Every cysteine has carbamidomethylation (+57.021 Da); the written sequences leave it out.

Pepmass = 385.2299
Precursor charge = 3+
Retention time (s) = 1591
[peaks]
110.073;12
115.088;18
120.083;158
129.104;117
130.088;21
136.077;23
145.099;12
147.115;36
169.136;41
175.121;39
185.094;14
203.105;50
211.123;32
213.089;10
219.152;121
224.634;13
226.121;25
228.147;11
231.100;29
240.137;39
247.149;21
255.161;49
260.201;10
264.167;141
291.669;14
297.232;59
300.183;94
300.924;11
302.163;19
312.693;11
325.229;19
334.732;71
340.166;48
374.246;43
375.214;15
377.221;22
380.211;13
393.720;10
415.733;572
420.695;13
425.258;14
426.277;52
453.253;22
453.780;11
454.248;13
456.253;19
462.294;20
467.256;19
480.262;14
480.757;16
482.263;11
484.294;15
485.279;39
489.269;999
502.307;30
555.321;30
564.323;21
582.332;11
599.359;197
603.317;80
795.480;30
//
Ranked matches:
* TEKPVPQNLK | 99%
PTMs: none
Chemical formula: C51H88N14O16
Calculated monoisotopic mass: 1152.6503 Da
Share of listed intensity explained: 22%
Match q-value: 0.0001
Organism: Carnobacterium maltaromaticum
Order taken from the database: T1-E2
Ion assignments:
mz,ion
129.10,y1-H2O
130.09,y1-NH3
147.12,y1
203.11,a2
213.09,b2-H2O
231.10,b2
260.20,y2
291.67,y5-NH3++
300.18,y5++
374.25,y3
453.78,y8-NH3++
456.25,b4
462.29,y8++
484.29,y4-H2O
485.28,y4-NH3
502.31,y4
555.32,b5
582.33,y5-NH3
599.36,y5
795.48,y7

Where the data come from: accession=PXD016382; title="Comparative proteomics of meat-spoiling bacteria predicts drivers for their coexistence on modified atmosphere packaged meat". Conditions of this sample: material: bacterial cells; medium: meat simulation medium; time: exponential growth phase. Proteolysis: trypsin. The measurements used Q Exactive HF-X as the mass spectrometer and HCD for fragmentation.